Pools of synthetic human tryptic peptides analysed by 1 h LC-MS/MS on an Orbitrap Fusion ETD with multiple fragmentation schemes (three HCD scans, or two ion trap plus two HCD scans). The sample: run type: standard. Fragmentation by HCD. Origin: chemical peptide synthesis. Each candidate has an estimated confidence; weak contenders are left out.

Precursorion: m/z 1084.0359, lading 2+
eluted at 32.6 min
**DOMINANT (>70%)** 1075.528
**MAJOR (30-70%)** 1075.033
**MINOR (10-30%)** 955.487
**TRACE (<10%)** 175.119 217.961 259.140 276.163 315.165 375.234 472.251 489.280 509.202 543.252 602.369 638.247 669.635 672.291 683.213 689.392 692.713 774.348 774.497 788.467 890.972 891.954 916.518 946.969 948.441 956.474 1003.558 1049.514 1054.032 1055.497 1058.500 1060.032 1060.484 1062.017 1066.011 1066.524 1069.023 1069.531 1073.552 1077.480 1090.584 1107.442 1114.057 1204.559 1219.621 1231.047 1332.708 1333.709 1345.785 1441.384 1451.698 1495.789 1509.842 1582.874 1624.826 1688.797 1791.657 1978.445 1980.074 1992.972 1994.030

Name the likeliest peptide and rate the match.
QEEREYLESSQVSLNVTR [0.99]

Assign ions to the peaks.
mz,ion
175.119,y1+
259.140,y2-NH3+
276.163,y2+
315.165,SQV internal
375.234,y3+
472.251,y4-NH3+
489.280,y4+
543.252,b4+
602.369,y5+
672.291,b5+
689.392,y6+
774.348,b13-H2O++
788.467,y7+
890.972,y15++
916.518,y8+
946.969,y16-NH3++
948.441,b7+
955.487,y16++
1003.558,y9+
1073.552,y10-NH3+
1075.033,prec-H2O++
1075.528,prec-NH3++
1077.480,b8+
1090.584,y10+
1219.621,y11+
1332.708,y12+
1333.709,y12+ isotope
1495.789,y13+
1624.826,y14+
1992.972,b17+